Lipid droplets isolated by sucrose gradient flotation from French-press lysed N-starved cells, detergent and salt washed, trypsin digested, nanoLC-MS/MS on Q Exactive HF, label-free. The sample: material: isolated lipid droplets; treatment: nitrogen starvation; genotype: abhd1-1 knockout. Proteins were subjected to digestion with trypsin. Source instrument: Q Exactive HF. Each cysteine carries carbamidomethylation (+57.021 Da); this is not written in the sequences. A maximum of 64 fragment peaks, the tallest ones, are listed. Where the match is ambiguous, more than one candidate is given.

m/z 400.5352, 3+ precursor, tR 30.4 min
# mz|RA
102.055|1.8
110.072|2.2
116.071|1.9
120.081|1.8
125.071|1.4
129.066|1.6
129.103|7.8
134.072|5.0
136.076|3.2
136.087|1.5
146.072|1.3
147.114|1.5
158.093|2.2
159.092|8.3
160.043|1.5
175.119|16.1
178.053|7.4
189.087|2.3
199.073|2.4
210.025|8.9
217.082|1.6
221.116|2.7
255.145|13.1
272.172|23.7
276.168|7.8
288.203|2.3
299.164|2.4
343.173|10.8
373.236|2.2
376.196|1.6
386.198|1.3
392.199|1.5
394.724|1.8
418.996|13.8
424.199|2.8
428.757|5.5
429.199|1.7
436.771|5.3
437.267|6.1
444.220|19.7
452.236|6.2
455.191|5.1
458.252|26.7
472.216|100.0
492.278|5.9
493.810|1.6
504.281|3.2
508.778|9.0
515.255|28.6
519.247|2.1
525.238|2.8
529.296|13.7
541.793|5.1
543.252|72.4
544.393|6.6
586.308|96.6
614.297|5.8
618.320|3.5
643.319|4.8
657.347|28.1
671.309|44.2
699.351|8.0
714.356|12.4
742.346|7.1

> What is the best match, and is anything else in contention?
RGEEAAGAWPR, confident, 99%

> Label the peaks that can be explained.
175.119	y1
272.172	y2
458.252	y3
586.308	y5
657.347	y6
343.173	b3
472.216	b4
543.252	b5
671.309	b7
742.346	b8
158.093	y1-17
255.145	y2-17
221.116	y3-17^2+
455.191	b4-17
525.238	b5-18
444.220	a4
515.255	a5
643.319	a7
714.356	a8
129.066	int(AG)
102.055	Imm-E
159.092	Imm-W